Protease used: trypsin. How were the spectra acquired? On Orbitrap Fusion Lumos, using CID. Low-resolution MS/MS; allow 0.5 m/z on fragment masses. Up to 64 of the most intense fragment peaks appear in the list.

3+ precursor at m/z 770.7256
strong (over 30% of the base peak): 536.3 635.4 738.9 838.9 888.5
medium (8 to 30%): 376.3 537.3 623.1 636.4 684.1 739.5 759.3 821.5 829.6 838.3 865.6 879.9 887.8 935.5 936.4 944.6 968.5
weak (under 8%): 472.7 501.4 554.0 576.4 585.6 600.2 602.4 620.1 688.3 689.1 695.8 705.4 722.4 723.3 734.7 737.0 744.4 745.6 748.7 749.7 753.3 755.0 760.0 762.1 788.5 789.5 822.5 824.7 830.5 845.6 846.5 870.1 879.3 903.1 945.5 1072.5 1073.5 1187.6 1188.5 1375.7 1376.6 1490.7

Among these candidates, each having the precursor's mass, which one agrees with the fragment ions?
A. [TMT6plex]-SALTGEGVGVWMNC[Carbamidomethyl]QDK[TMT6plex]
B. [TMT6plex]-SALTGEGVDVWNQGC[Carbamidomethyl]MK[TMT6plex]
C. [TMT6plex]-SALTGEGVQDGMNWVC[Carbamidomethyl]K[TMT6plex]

C
How many b and y ions does each candidate match? 8 for A, 9 for B and 16 for C.

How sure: 99%
Explained peaks:
376.3 → y1
536.3 → y2
635.4 → y3
821.5 → y4
935.5 → y5
684.1 → y9++
762.1 → y11++
501.4 → b3
602.4 → b4
788.5 → b6
845.6 → b7
944.6 → b8
1072.5 → b9
1187.6 → b10
623.1 → b11++
1375.7 → b12
688.3 → b12++
745.6 → b13++
838.3 → b14++
887.8 → b15++
829.6 → b14-H2O++
537.3 → y2 isotope
636.4 → y3 isotope
822.5 → y4 isotope
945.5 → b8 isotope
1073.5 → b9 isotope